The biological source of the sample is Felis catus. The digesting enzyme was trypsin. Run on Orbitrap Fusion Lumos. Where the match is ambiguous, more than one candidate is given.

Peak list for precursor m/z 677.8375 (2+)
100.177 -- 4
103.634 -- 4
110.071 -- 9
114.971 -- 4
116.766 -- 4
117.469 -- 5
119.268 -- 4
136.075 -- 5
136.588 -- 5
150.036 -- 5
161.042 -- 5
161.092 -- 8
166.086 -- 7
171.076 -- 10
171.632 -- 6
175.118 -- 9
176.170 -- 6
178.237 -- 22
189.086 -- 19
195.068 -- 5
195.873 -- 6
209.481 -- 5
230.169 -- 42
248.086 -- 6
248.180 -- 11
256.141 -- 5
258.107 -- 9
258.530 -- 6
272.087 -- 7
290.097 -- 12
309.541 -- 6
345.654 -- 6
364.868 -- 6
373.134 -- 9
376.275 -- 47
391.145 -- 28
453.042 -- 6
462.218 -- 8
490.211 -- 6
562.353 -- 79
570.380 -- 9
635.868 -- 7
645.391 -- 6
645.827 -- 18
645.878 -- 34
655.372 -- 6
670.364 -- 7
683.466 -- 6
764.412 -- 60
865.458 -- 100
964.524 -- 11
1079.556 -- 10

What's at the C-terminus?
K, that is, lysine.

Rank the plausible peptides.
TSSDVTSDWK(tmt) [99%]

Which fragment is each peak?
| m/z | ion |
|---|---|
| 376.28 | y1 |
| 562.35 | y2 |
| 764.41 | y4 |
| 865.46 | y5 |
| 964.52 | y6 |
| 1079.56 | y7 |
| 189.09 | b2 |
| 391.15 | b4 |
| 490.21 | b5 |
| 171.08 | b2-H2O |
| 258.11 | b3-H2O |
| 373.13 | b4-H2O |
| 161.09 | a2 |
| 462.22 | a5 |
| 272.09 | int. SSD-H2O |
| 290.10 | int. SSD |
| 230.17 | whole tag |

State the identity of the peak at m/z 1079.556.
m/z 1079.556: y7, the last 7 residues (DVTSDWK), charge 1+.

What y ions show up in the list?
y1, y2, y4, y5, y6 and y7.

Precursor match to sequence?
The error is -0.8 ppm, given a calculated m/z of 677.8380.